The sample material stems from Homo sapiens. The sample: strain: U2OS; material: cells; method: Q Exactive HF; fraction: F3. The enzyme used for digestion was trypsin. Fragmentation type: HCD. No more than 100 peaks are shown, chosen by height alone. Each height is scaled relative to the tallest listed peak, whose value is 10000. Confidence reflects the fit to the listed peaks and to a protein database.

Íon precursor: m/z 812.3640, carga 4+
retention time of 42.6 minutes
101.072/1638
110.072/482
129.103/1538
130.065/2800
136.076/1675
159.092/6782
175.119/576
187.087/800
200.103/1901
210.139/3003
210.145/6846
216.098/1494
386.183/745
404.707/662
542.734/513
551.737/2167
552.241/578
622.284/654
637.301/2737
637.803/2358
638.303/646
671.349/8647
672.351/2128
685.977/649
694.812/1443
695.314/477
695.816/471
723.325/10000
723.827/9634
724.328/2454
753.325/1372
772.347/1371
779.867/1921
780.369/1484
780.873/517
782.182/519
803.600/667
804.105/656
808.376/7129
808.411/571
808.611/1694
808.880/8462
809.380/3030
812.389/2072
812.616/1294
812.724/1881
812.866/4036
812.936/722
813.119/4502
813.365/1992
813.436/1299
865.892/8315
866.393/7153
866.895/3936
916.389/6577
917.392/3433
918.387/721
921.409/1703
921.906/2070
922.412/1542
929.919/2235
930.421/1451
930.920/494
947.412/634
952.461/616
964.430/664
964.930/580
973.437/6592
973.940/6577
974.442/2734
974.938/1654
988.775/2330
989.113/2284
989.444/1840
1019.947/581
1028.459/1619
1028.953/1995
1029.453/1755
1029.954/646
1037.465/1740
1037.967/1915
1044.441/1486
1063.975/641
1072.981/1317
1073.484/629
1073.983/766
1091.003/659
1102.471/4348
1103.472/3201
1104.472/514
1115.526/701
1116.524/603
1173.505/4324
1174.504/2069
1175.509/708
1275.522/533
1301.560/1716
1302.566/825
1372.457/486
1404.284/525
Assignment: KYQSDMYWAQSQDGLGDSAYGSHPGPASSR
Est. probability: 0.99
Modified residues: none
Matched intensity: 73%
Backbone bonds with an ion: 16 of 29
Protein: Prickle-like protein 1 (PRICKLE1, Q96MT3)
Location: 466-495
Residues whose order the peaks leave open: K1-D5, S11-Q12, G16-D17, S18-A19, G21-S22, P24-S29
Annotation:
175.119,y_1
671.349,y_7
808.411,y_8
404.707,y_8^2
952.461,y_10
1115.526,y_11
637.301,y_13^2
723.325,y_15^2
779.867,y_16^2
808.376,y_17^2
865.892,y_18^2
973.437,y_20^2
1037.465,y_21^2
1072.981,y_22^2
622.284,b_5
753.325,b_6
916.389,b_7
1102.471,b_8
551.737,b_8^2
1173.505,b_9
1301.560,b_10
964.430,y_20-H2O^2
1028.459,y_21-H2O^2
1063.975,y_22-H2O^2
542.734,b_8-H2O^2
200.103,int. AQ
216.098,int. QS
386.183,int. WAQ
101.072,Imm-Q
110.072,Imm-H
136.076,Imm-Y
159.092,Imm-W
552.241,b_8^2+i
637.803,y_13^2+i
638.303,y_13^2+2i
672.351,y_7+i
723.827,y_15^2+i
724.328,y_15^2+2i
780.369,y_16^2+i
780.873,y_16^2+2i
808.880,y_17^2+i
809.380,y_17^2+2i
866.393,y_18^2+i
866.895,y_18^2+2i
917.392,b_7+i
918.387,b_7+2i
964.930,y_20-H2O^2+i
973.940,y_20^2+i
974.442,y_20^2+2i
974.938,y_20^2+3i
1028.953,y_21-H2O^2+i
1029.453,y_21-H2O^2+2i
1029.954,y_21-H2O^2+3i
1037.967,y_21^2+i
1073.484,y_22^2+i
1073.983,y_22^2+2i
1103.472,b_8+i
1104.472,b_8+2i
1116.524,y_11+i
1174.504,b_9+i
1175.509,b_9+2i
1302.566,b_10+i